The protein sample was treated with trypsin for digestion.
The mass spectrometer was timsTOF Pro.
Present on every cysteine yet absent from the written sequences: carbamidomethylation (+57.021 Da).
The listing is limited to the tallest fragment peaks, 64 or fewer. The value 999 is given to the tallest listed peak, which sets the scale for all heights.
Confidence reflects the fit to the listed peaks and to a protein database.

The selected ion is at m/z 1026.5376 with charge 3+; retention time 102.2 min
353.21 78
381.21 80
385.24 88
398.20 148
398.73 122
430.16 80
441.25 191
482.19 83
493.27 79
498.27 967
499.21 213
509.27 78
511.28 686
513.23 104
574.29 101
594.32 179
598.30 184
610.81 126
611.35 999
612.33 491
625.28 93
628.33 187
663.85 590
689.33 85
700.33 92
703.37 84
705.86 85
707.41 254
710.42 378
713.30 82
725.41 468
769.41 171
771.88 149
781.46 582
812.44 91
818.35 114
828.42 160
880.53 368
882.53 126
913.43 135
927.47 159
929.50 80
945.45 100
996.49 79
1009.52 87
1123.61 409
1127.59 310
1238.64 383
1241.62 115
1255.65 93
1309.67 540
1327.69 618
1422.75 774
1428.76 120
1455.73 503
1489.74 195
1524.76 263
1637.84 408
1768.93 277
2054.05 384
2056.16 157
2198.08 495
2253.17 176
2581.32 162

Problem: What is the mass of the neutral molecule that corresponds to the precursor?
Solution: The m/z less the proton mass (1.00728), all multiplied by 3, is 3076.591 Da.

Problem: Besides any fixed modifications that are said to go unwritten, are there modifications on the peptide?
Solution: No modifications to list.

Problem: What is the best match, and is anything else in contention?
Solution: TGPAAITLSDVTQAESLIADNEVAVIGFFK (confidence 99%)

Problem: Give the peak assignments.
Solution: 611.35: y5 | 498.27: y4 | 1422.75: y13 | 511.28: b6 | 781.46: y7 | 1309.67: y12 | 1455.73: b15 | 2198.08: b22 | 612.33: b7 | 725.41: b8 | 1123.61: y10 | 1637.84: b17-H2O | 1238.64: y11 | 710.42: y6 | 880.53: y8 | 1127.59: b12 | 1768.93: b18 | 1524.76: b16-H2O | 707.41: b8-H2O | 441.25: y3 | 594.32: b7-H2O | 927.47: b10 | 398.20: b5 | 610.81: y11-H2O++ | 1255.65: b13 | 812.44: b9 | 385.24: int(SLIA) | 703.37: y13-NH3++ | 430.16: int(ADNE) | 493.27: b6-H2O | 353.21: int(PAAI)

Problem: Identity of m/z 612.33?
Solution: The ion at m/z 612.33 is b7, corresponding to the first 7 residues (TGPAAIT), charge 1+.

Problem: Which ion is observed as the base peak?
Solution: m/z 611.35 = y5; the last 5 residues (IGFFK), charge 1+.